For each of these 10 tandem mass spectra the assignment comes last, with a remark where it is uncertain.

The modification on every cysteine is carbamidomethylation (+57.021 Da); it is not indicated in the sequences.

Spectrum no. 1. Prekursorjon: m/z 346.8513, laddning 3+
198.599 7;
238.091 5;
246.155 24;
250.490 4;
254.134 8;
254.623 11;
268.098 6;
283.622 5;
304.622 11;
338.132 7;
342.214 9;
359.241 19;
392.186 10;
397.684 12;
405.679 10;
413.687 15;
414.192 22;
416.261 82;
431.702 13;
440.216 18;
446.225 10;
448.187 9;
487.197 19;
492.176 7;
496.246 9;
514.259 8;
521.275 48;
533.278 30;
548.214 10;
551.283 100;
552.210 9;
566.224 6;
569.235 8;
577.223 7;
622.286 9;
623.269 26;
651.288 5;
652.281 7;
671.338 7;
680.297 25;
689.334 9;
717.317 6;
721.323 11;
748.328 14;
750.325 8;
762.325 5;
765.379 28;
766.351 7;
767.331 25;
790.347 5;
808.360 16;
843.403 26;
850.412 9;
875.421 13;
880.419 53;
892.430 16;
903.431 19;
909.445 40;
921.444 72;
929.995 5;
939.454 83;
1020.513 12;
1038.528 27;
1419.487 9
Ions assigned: y(2) (246.16) | y(3) (359.24) | y(4) (416.26) | y(5) (569.24) | y(8)(2+) (413.69) | y(9) (939.45) | b(6) (623.27) | b(7) (680.30) | y(3)-17 (342.21) | y(5)-17 (552.21) | y(6)-18(2+) (304.62) | y(7)-18 (721.32) | y(8)-18 (808.36) | y(9)-18 (921.44) | p (1038.53)
Match: VLSIGDGIAR with a potassium ion in place of a proton (+37.956 Da); the site is not settled (0.90)
Measured neutral mass: 1037.532 Da

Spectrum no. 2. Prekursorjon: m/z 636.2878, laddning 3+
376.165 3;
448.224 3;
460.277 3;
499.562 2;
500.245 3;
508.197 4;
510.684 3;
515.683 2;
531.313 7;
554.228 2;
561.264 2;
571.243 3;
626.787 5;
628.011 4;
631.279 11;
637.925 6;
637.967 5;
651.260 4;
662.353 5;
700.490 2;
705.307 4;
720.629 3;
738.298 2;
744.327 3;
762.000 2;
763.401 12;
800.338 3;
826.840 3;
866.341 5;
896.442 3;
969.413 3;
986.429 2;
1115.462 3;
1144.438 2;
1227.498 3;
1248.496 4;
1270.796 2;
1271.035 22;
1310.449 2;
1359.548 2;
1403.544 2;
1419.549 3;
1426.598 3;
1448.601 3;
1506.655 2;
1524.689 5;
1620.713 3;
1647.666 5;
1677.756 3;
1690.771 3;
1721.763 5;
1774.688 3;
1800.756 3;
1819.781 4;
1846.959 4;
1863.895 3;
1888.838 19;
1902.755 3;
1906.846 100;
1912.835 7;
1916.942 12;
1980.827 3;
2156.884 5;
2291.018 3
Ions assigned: y(4) (460.28) | y(5) (531.31) | y(6) (662.35) | y(7) (763.40) | y(14) (1620.71) | y(15) (1721.76) | b(5) (500.25) | b(8) (866.34) | b(10) (1144.44) | b(15) (1647.67) | p (1906.85)
Match: NATNVEQAFMTMAAEIK with a potassium ion in place of a proton (+37.956 Da) (unlocalised) (0.40)
Measured neutral mass: 1905.842 Da

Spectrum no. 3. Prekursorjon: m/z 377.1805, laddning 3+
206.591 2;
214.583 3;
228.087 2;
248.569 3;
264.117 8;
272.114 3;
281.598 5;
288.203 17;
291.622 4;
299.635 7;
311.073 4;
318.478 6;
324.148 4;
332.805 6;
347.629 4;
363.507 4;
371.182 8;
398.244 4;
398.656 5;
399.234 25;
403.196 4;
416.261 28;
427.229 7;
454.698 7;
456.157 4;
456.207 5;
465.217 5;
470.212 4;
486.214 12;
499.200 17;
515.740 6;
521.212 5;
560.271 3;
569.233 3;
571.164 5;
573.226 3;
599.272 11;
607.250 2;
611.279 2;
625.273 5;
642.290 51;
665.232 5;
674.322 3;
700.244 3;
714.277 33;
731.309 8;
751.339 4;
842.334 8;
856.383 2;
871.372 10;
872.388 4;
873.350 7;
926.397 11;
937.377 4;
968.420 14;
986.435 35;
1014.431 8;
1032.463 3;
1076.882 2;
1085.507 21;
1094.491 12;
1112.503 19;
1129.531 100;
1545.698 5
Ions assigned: y(2) (288.20) | y(3) (416.26) | y(4) (569.23) | y(8)(2+) (515.74) | b(6) (714.28) | b(7) (842.33) | y(3)-17 (399.23) | y(6)-18 (751.34) | p-18(3+) (371.18) | p (1129.53)
Match: VNFTVDQIR, carrying a calcium ion in place of two protons (+37.947 Da) at an undetermined site (0.90)
Measured neutral mass: 1128.520 Da

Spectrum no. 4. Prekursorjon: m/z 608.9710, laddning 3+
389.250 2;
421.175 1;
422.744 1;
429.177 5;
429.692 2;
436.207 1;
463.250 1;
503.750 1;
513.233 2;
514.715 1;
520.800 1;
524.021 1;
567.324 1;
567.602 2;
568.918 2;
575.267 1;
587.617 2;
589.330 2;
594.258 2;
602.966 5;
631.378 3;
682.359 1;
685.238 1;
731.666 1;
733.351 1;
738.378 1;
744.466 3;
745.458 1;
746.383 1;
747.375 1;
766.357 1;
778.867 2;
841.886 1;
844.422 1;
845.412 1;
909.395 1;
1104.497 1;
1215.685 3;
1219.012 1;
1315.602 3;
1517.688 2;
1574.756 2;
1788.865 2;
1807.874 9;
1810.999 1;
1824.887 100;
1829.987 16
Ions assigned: y(3) (389.25) | y(5) (631.38) | y(6) (744.47) | y(13) (1574.76) | y(14)(2+) (844.42) | b(7)(2+) (429.18) | p-18(3+) (602.97) | p (1824.89)
Match: HLEINPDHSIIETLR plus a potassium ion in place of a proton (+37.956 Da), site not determined (0.40)
Measured neutral mass: 1823.891 Da

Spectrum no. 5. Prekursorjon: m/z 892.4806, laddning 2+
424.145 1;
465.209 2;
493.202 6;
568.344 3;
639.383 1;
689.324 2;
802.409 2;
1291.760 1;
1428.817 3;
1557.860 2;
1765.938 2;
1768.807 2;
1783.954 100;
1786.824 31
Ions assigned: y(5) (568.34) | y(6) (639.38) | y(12) (1291.76) | y(13) (1428.82) | y(14) (1557.86) | b(4) (493.20) | b(6) (689.32) | b(7) (802.41) | a(4) (465.21) | p (1783.95)
Match: PEEHPVLLTEAPLNPK (0.90)
Calculated monoisotopic mass: 1782.9516 Da
Intensity explained: 77%
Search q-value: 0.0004
Measured neutral mass: 1782.947 Da
Termini: one end was not made by the enzyme
Order not shown by the fragments: P1-E2, P5-V6, L8-E10, P12-K16

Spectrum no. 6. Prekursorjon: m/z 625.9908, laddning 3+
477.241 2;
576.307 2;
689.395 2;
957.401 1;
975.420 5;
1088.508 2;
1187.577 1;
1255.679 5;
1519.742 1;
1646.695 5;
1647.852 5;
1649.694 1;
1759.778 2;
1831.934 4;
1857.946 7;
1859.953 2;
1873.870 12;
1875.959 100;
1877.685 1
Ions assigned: y(5) (477.24) | y(6) (576.31) | y(7) (689.40) | y(14) (1519.74) | y(15) (1647.85) | b(8) (975.42) | b(9) (1088.51) | b(10) (1187.58) | b(8)-18 (957.40) | p (1875.96)
Match: LDKSQIHDIVLVGGSTR and a calcium ion in place of two protons (+37.947 Da), position not fixed by the fragments (0.40)
Measured neutral mass: 1874.951 Da

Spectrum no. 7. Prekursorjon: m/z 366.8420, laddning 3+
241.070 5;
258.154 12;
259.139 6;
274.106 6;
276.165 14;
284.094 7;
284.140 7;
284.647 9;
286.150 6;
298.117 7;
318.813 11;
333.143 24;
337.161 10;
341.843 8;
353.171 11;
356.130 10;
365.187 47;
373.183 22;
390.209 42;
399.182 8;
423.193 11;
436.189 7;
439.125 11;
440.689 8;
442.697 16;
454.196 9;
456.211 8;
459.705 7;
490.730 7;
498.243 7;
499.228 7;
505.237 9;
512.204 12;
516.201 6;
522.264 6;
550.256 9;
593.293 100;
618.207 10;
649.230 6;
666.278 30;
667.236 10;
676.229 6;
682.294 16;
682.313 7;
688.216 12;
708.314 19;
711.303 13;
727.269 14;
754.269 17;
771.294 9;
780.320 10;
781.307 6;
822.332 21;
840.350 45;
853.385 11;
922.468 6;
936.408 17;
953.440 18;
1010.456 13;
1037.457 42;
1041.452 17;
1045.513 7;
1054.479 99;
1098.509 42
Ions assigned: y(2) (276.17) | y(3) (390.21) | y(4) (505.24) | y(6) (771.29) | y(7)(2+) (442.70) | y(8)(2+) (499.23) | y(2)-18 (258.15) | y(2)-17 (259.14) | y(3)-17 (373.18) | y(6)-17 (754.27) | y(8)-17(2+) (490.73) | p (1098.51)
Match: TLLDIDNTR plus a calcium ion in place of two protons (+37.947 Da), site not determined (0.90)
Measured neutral mass: 1097.504 Da

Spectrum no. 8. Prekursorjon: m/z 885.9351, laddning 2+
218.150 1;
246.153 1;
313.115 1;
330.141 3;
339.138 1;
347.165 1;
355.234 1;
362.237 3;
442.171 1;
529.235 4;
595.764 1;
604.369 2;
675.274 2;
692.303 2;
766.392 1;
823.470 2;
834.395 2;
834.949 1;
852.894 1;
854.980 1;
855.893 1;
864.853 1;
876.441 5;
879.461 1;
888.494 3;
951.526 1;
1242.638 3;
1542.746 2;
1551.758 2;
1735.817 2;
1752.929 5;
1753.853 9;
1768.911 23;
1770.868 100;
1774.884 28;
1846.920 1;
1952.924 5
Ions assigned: y(3) (362.24) | y(5) (604.37) | y(8) (951.53) | y(10) (1242.64) | b(3) (330.14) | b(5) (529.24) | b(6) (692.30) | y(13)-18 (1551.76) | b(3)-17 (313.12) | b(6)-17 (675.27) | p (1770.87)
Match: NSQQAYQEAFEISKK (0.90)
Calculated monoisotopic mass: 1769.8584 Da
Intensity explained: 55%
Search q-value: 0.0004
Measured neutral mass: 1769.856 Da
Termini: one end was not made by the enzyme
Order not shown by the fragments: N1-Q3, Q4-A5, E8-F10, E11-I12, S13-K15

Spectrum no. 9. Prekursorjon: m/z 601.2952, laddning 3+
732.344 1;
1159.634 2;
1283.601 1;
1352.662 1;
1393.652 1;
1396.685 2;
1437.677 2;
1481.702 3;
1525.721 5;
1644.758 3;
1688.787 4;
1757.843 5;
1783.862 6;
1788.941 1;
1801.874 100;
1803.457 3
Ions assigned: -
Match: not identified
Measured neutral mass: 1800.864 Da

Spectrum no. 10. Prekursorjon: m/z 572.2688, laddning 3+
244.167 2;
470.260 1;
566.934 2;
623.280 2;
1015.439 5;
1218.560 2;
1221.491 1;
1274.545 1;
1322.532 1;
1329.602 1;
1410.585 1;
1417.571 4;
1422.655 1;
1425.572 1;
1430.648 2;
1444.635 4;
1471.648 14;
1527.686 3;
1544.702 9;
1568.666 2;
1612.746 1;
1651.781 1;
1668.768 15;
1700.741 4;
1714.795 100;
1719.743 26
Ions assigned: y(2) (244.17) | y(4) (470.26) | y(11) (1329.60) | y(12) (1430.65) | y(13) (1544.70) | b(9) (1015.44) | b(13) (1471.65) | y(13)-17 (1527.69) | p (1714.80)
Match: GINTLVTYDMVPEPK plus a calcium ion in place of two protons (+37.947 Da), site not determined (0.40)
Measured neutral mass: 1713.785 Da

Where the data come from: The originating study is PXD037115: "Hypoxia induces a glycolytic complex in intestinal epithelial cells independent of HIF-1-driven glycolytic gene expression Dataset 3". The material is from Homo sapiens. The study asks how hypoxia promotes glycolysis beyond HIF-1-driven transcription of glycolytic enzymes. Rate-limiting glycolytic enzymes were immunoprecipitated from Caco-2 intestinal epithelial cells kept in normoxia or hypoxia (1% O2), and their interactomes were analysed by mass spectrometry. The proteins had been digested by trypsin. The instrument used was Q Exactive. Note that fragments of known charge are reported as if singly charged.